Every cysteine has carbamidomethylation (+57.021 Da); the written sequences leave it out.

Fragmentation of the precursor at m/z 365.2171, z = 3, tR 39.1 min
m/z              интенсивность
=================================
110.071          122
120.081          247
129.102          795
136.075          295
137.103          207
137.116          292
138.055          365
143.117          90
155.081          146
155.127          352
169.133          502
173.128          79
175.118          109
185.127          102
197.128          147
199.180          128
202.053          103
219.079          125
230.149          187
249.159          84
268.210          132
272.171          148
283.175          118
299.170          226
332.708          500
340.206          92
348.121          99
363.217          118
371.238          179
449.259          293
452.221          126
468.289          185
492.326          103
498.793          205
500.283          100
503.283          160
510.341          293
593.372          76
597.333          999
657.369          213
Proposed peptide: PVATKPEVPR [almost certain]
Modifications: none; Molecular formula: C49H84N14O14; Monoisotopic mass: 1092.6291 Da; Intensity explained: 35%; Cleavages seen: 8 of 9; Source protein: Collagen alpha-3(VI) chain (COL6A3, P12111); Location: 2962-2971; Organism: Homo sapiens; Neutral mass: 1092.629 Da
Ion assignments:
169.133  a2
175.118  y1
197.128  b2
249.159  b5^2
272.171  y2
299.170  y5^2
363.217  y6^2
371.238  y3
449.259  y8^2
498.793  y9^2
500.283  y4
597.333  y5

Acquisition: Sample species: Homo sapiens. Digestion protease: trypsin. Peptides were fragmented with HCD.